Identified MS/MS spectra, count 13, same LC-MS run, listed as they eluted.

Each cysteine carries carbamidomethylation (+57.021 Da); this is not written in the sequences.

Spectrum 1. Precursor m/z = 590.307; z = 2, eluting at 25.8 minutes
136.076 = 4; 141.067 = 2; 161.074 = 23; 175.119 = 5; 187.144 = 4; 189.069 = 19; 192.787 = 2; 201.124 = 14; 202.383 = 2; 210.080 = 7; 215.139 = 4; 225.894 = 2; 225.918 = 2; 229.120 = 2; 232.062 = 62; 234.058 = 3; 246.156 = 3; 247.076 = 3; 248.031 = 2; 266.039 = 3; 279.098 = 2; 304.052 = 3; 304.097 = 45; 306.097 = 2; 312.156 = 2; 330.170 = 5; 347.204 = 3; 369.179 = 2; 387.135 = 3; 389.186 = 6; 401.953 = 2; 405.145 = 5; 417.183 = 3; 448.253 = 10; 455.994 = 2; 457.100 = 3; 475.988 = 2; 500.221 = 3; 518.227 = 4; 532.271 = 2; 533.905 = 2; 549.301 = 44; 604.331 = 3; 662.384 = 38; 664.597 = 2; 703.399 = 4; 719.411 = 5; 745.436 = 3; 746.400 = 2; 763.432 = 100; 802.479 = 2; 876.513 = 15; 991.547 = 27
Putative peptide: GMDITITTTAR
Reliability: 99%
Runners-up: none in contention
Monoisotopic mass: 1178.5965 Da | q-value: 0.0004 | Observed mass: 1178.599 Da | Residues whose order the peaks leave open: G1-M2
Ions assigned: y1 (175.119) | y2 (246.156) | y3 (347.204) | y4 (448.253) | y5 (549.301) | y6 (662.384) | y7 (763.432) | y8 (876.513) | y9 (991.547) | b2 (189.069) | b3 (304.097) | b4 (417.183) | b5 (518.227) | y5-NH3 (532.271) | y7-NH3 (746.400) | b5-H2O (500.221) | a2 (161.074) | a4 (389.186) | internal IT-CO (187.144) | internal DI-CO (201.124) | internal IT (215.139) | internal DI (229.120) | internal MD (247.076) | internal DIT-H2O (312.156) | internal DIT (330.170)

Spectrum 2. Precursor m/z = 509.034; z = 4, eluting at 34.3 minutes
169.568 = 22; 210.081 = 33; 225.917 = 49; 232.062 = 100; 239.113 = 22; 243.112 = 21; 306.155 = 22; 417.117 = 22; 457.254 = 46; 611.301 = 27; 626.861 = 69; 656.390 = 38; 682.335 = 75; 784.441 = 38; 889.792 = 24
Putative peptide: THLMQAVGNALLQAKPNAR
Reliability: 90%
Runners-up: none in contention
Monoisotopic mass: 2032.1000 Da | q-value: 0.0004 | Observed mass: 2032.107 Da | Residues whose order the peaks leave open: T1-H2, L3-Q5, G8-L12, A14-K15, P16-R19
Ions assigned: y4 (457.254) | y6 (656.390) | y7 (784.441) | y12++ (626.861) | b2 (239.113) | b5 (611.301) | b5++ (306.155) | b6 (682.335)

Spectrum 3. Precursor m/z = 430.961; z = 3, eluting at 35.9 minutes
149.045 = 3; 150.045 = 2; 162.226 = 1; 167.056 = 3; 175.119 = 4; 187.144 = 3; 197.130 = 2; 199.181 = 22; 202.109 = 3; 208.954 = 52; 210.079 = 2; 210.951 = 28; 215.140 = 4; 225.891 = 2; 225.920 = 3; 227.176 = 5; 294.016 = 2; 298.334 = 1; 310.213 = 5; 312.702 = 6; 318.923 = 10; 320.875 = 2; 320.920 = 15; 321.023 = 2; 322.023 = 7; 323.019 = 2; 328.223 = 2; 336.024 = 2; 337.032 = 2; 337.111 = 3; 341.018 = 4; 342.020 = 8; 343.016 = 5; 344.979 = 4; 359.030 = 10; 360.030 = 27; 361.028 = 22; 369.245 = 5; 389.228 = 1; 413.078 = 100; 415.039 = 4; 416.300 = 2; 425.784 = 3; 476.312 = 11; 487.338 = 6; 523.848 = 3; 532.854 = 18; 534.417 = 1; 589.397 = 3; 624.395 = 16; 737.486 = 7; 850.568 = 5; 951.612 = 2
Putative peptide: IILTLIHALKR
Reliability: 99%
Runners-up: none in contention
Monoisotopic mass: 1289.8547 Da | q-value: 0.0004 | Observed mass: 1289.861 Da | Residues whose order the peaks leave open: L9-K10
Ions assigned: y1 (175.119) | y3 (416.300) | y4 (487.338) | y5 (624.395) | y5++ (312.702) | y6 (737.486) | y6++ (369.245) | y7 (850.568) | y7++ (425.784) | y8 (951.612) | y8++ (476.312) | y9++ (532.854) | y10++ (589.397) | b2 (227.176) | y9-H2O++ (523.848) | a2 (199.181) | internal ILT-H2O (310.213) | internal ILT (328.223)

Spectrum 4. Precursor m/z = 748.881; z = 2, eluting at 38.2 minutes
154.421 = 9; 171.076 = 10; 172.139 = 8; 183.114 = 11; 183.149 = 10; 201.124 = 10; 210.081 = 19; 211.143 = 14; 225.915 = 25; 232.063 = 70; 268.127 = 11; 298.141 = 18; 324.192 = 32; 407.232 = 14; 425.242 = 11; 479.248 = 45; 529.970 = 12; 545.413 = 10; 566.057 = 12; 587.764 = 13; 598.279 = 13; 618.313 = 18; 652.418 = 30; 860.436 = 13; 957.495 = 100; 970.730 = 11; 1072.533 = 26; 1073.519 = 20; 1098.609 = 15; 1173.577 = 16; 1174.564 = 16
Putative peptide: [-17.0265]-QIVTDPLEEEVNK
Reliability: 90%
Runners-up: none in contention
Monoisotopic mass: 1495.7406 Da | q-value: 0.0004 | Observed mass: 1495.747 Da | Residues whose order the peaks leave open: Q1-V3, L7-E8, E9-K13
Ions assigned: y5 (618.313) | y7 (860.436) | y8 (957.495) | y8++ (479.248) | y9 (1072.533) | y10 (1173.577) | b3 (324.192) | b4 (425.242) | b4-H2O (407.232) | internal VT-H2O (183.114) | internal PL-CO (183.149) | internal VT (201.124) | internal PL (211.143) | internal PLEEE (598.279)

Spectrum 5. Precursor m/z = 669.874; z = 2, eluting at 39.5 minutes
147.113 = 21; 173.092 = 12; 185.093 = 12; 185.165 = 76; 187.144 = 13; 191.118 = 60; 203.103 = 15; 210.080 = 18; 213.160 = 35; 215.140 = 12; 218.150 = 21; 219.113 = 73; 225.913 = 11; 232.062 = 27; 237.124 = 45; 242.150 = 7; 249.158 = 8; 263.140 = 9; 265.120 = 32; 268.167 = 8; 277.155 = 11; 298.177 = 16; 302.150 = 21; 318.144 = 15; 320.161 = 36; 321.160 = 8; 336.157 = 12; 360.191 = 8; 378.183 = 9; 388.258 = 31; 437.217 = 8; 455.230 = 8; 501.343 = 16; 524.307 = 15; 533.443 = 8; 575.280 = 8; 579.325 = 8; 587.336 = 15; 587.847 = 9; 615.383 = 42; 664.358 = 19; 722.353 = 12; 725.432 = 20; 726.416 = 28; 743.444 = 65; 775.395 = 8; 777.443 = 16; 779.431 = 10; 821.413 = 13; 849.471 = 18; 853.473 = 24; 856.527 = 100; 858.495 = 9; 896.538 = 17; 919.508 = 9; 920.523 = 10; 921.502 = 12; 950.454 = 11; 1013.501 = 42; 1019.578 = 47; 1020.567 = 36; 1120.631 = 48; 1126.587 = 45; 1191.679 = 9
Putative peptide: FATYLQNLGLAK
Reliability: 99%
Runners-up: none in contention
Monoisotopic mass: 1337.7343 Da | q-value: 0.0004 | Observed mass: 1337.733 Da | Residues whose order the peaks leave open: G9-L10
Ions assigned: y1 (147.113) | y2 (218.150) | y4 (388.258) | y5 (501.343) | y6 (615.383) | y7 (743.444) | y8 (856.527) | y9 (1019.578) | y10 (1120.631) | y11 (1191.679) | b2 (219.113) | b3 (320.161) | y7-NH3 (726.416) | y11-H2O++ (587.336) | b3-H2O (302.150) | a2 (191.118) | internal AT (173.092) | internal TY-CO (237.124) | internal LQ (242.150) | internal TY (265.120) | internal YL (277.155) | internal ATY-H2O (318.144) | internal ATY (336.157)

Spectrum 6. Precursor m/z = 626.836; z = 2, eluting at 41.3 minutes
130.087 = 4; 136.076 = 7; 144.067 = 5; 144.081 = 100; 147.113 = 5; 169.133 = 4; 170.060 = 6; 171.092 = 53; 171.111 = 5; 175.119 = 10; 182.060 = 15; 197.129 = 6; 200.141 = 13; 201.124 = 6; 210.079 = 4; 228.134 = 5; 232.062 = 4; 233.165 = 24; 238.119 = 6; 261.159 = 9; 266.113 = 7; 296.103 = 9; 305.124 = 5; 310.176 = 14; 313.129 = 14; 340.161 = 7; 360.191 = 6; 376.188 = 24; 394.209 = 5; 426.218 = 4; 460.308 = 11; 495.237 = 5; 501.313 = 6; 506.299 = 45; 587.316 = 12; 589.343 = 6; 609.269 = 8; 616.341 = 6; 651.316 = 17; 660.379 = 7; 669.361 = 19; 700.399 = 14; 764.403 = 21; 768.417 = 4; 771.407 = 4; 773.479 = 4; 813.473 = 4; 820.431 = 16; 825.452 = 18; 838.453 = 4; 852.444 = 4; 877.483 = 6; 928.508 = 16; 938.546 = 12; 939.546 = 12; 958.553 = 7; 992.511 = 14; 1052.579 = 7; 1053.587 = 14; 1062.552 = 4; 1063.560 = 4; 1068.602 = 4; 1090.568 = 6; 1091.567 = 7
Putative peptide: LFDIISEM[+15.9949]IR
Reliability: 99%
Runners-up: none in contention
Monoisotopic mass: 1251.6533 Da | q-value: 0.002 | Observed mass: 1251.657 Da | Residues whose order the peaks leave open: L1-F2, S6-I9
Ions assigned: y1 (175.119) | y5 (651.316) | y6 (764.403) | y7 (877.483) | y8 (992.511) | b2 (261.159) | b3 (376.188) | y5-CH4SO (587.316) | y6-CH4SO (700.399) | y8-CH4SO (928.508) | a2 (233.165)

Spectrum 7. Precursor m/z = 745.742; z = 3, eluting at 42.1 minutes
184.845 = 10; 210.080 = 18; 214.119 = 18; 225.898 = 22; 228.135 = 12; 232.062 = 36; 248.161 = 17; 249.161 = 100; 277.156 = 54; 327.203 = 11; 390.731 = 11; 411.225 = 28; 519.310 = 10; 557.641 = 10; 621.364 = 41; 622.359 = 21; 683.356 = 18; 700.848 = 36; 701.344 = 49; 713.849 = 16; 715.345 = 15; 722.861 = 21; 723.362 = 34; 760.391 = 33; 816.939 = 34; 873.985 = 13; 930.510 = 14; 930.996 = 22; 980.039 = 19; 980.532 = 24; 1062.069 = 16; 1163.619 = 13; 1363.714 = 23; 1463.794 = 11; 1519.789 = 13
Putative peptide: LYVNLLGVAEANKNDPIYTK
Reliability: 90%
Runners-up: none in contention
Monoisotopic mass: 2234.1947 Da | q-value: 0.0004 | Observed mass: 2234.204 Da | Residues whose order the peaks leave open: L1-Y2, N4-L5, G7-V8, A9-E10, A11-D15, P16-I17, T19-K20
Ions assigned: y2 (248.161) | y3 (411.225) | y5 (621.364) | y10 (1163.619) | y12 (1363.714) | y14 (1519.789) | y14++ (760.391) | y15++ (816.939) | y17++ (930.510) | y18++ (980.039) | b2 (277.156) | y13-NH3++ (723.362) | a2 (249.161) | internal VN (214.119) | internal NL (228.135) | internal VNL (327.203) | y18++ isotope (980.532)

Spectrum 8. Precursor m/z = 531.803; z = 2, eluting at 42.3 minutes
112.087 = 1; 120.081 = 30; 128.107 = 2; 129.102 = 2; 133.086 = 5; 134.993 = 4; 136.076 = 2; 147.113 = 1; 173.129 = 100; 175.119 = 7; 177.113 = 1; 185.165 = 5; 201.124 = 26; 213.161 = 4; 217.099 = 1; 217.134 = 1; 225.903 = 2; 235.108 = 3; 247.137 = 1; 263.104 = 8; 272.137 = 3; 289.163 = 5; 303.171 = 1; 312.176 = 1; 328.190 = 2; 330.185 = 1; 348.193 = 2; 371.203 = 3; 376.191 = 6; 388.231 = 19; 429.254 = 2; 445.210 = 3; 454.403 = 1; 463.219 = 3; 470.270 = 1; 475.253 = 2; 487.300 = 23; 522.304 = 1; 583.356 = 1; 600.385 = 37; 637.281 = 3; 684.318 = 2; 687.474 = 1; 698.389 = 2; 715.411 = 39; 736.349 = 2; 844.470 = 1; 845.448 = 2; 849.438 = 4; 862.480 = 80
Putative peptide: SIFDLVVNR
Reliability: 99%
Runners-up: none in contention
Monoisotopic mass: 1061.5869 Da | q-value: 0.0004 | Observed mass: 1061.591 Da | Residues whose order the peaks leave open: S1-I2
Ions assigned: y1 (175.119) | y2 (289.163) | y3 (388.231) | y4 (487.300) | y5 (600.385) | y6 (715.411) | y7 (862.480) | b2 (201.124) | b3 (348.193) | b4 (463.219) | y2-NH3 (272.137) | y3-NH3 (371.203) | y4-NH3 (470.270) | y5-NH3 (583.356) | y6-NH3 (698.389) | y7-H2O (844.470) | y7-NH3 (845.448) | b3-H2O (330.185) | b4-H2O (445.210) | a2 (173.129) | internal LV-CO (185.165) | internal LV (213.161) | internal FD-CO (235.108) | internal FD (263.104) | internal DLV (328.190) | internal FDLV (475.253) | R-NH3 immonium (112.087) | F immonium (120.081)

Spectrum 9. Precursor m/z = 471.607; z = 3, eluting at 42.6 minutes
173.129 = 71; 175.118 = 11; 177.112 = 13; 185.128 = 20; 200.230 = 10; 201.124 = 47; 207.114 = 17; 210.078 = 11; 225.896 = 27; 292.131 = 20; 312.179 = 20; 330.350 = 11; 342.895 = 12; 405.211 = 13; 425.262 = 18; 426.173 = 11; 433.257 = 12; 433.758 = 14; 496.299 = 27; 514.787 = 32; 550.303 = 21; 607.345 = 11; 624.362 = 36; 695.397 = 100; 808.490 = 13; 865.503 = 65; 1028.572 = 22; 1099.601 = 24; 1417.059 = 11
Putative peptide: LSIAYGIAQALHR
Reliability: 99%
Runners-up: none in contention
Monoisotopic mass: 1411.7936 Da | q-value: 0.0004 | Observed mass: 1411.799 Da | Residues whose order the peaks leave open: L1-S2
Ions assigned: y1 (175.118) | y2 (312.179) | y3 (425.262) | y4 (496.299) | y5 (624.362) | y6 (695.397) | y7 (808.490) | y8 (865.503) | y8++ (433.257) | y9 (1028.572) | y9++ (514.787) | y10 (1099.601) | y10++ (550.303) | b2 (201.124) | a2 (173.129) | internal IA (185.128) | internal AYG (292.131)

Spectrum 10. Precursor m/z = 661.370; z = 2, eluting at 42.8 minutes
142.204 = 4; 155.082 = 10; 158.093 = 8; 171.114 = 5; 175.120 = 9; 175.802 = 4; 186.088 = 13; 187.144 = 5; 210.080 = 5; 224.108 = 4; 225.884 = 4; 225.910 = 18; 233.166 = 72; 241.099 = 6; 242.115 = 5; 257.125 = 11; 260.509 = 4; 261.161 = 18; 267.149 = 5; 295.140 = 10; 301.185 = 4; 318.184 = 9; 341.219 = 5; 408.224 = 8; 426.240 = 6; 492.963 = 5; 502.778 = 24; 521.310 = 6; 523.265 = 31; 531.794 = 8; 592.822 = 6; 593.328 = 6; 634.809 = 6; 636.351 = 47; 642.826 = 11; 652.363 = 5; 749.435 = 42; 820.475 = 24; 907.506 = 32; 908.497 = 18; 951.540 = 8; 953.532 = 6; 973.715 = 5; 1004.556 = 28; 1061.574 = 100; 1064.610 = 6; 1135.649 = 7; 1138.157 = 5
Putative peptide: FLGPSALLNAYR
Reliability: 99%
Runners-up: none in contention
Monoisotopic mass: 1320.7190 Da | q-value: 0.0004 | Observed mass: 1320.725 Da | Residues whose order the peaks leave open: F1-L2, N9-Y11
Ions assigned: y1 (175.120) | y4 (523.265) | y5 (636.351) | y6 (749.435) | y7 (820.475) | y8 (907.506) | y9 (1004.556) | y9++ (502.778) | y10 (1061.574) | b2 (261.161) | b3 (318.184) | y1-NH3 (158.093) | a2 (233.166) | p-H2O++ (652.363) | internal GP (155.082) | internal LG (171.114) | internal NA (186.088) | internal GPS (242.115) | internal LLN (341.219)

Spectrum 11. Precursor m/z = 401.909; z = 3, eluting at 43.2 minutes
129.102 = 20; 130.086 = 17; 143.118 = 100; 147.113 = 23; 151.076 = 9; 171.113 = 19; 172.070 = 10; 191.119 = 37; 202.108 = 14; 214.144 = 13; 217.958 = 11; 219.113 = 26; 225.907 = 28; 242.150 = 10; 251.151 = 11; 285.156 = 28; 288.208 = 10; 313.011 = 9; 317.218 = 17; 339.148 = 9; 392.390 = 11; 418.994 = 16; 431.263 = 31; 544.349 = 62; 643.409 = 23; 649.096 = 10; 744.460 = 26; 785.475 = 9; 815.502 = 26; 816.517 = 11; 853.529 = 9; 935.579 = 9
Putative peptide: GIAFATVINGLK
Reliability: 99%
Runners-up: none in contention
Monoisotopic mass: 1202.7023 Da | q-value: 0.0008 | Observed mass: 1202.705 Da | Residues whose order the peaks leave open: G1-I2, G10-L11
Ions assigned: y1 (147.113) | y3 (317.218) | y4 (431.263) | y5 (544.349) | y6 (643.409) | y7 (744.460) | y8 (815.502) | b2 (171.113) | b3 (242.150) | y1-H2O (129.102) | y1-NH3 (130.086) | a2 (143.118) | internal NG (172.070) | internal AF-CO (191.119) | internal AF (219.113) | internal ING (285.156)

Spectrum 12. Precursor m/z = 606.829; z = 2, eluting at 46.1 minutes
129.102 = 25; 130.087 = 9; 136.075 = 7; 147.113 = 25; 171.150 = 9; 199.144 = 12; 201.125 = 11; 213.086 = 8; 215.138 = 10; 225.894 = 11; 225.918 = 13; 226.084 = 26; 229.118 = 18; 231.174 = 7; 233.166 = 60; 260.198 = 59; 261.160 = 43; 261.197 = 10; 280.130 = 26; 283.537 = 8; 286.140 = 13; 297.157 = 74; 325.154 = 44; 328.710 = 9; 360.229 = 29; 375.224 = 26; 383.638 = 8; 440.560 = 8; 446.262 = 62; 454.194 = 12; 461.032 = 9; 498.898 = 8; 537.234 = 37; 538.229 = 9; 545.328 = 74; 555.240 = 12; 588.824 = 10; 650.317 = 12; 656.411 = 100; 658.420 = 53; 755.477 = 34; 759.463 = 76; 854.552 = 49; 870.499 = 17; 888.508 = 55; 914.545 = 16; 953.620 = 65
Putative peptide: [-17.0265]-QNVETLVADLK
Reliability: 99%
Runners-up: none in contention
Monoisotopic mass: 1211.6398 Da | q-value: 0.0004 | Observed mass: 1211.643 Da | Residues whose order the peaks leave open: Q1-N2
Ions assigned: y1 (147.113) | y2 (260.198) | y3 (375.224) | y4 (446.262) | y5 (545.328) | y6 (658.420) | y7 (759.463) | y8 (888.508) | b2 (226.084) | b3 (325.154) | b4 (454.194) | b5 (555.240) | y1-H2O (129.102) | y1-NH3 (130.087) | y8-H2O (870.499) | b5-H2O (537.234) | b6-H2O (650.317) | a3 (297.157) | internal VE-CO (201.125) | internal TL (215.138) | internal VE (229.118) | internal VAD (286.140)

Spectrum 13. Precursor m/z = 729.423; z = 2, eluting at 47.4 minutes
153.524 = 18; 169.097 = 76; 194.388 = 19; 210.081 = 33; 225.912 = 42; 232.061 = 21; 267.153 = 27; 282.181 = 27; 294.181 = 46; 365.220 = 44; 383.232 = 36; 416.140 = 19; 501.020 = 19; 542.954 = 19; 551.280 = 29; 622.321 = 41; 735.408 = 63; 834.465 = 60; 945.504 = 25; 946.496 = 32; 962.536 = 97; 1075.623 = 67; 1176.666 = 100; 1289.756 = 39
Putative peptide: APLTIQVIAEQFK
Reliability: 99%
Runners-up: none in contention
Monoisotopic mass: 1456.8290 Da | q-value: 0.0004 | Observed mass: 1456.831 Da | Residues whose order the peaks leave open: A1-P2, E10-Q11, F12-K13
Ions assigned: y2 (294.181) | y4 (551.280) | y5 (622.321) | y6 (735.408) | y7 (834.465) | y8 (962.536) | y9 (1075.623) | y10 (1176.666) | y11 (1289.756) | b2 (169.097) | b3 (282.181) | b4 (383.232) | y8-NH3 (945.504) | b4-H2O (365.220)

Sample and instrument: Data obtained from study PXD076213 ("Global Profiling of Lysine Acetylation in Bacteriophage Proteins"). Digestion of the proteins employed trypsin. Instrument = Q Exactive HF; fragmentation = HCD.